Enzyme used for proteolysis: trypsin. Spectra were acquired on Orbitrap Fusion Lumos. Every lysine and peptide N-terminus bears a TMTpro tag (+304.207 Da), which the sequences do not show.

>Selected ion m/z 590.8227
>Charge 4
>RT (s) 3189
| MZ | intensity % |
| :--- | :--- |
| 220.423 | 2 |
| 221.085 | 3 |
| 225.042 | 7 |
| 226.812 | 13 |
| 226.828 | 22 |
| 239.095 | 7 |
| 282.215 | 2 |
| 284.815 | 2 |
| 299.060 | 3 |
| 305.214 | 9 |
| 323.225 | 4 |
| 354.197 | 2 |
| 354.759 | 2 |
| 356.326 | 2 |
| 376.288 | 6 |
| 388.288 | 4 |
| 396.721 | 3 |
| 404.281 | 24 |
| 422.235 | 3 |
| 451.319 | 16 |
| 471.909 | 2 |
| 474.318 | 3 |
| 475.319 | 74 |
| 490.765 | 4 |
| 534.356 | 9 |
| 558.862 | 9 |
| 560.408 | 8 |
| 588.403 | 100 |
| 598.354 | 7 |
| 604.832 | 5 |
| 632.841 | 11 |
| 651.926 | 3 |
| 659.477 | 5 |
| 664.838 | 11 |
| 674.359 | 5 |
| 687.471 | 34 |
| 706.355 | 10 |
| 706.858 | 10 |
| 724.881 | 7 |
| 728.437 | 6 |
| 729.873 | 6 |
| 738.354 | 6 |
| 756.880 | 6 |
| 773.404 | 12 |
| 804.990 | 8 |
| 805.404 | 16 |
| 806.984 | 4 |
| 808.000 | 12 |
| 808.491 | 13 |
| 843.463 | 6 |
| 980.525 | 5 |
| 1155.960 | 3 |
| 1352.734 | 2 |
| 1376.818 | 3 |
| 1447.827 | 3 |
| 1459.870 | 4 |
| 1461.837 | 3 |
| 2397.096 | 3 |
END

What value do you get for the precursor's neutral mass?
2359.262 Da. Working: subtract the proton mass 1.00728 from the m/z, then multiply by 4.

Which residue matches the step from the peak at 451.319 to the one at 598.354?
A residue mass of 147.035, that of methionine (M) with oxidation, matches the observed gap of 147.035.

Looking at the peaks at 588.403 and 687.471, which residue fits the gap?
The residue mass of valine (V) is 99.068, which matches the gap of 99.068.

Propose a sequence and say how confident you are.
VALVPTM[+15.9949]GNLHDGHM[+15.9949]K
Assignment confidence: 99%
Runners-up: n/a

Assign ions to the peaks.
whole tag 305.214
a1 376.288
y4 2+ 396.721
b1 404.281
y1 451.319
b2 475.319
y2-CH4SO 534.356
a3 560.408
b3 588.403
y2 598.354
y9-CH4SO 2+ 632.841
a4 659.477
y9 2+ 664.838
b4 687.471
y10-CH4SO 2+ 706.355
y10-CH4SO 2+ isotope 706.858
y4-CH4SO 728.437
y10 2+ 738.354
y5-CH4SO 843.463
y6-CH4SO 980.525

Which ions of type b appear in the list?
b1, b2, b3 and b4.

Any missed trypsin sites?
No missed sites.

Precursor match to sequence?
Calculated m/z: 590.8232; error: -0.9 ppm.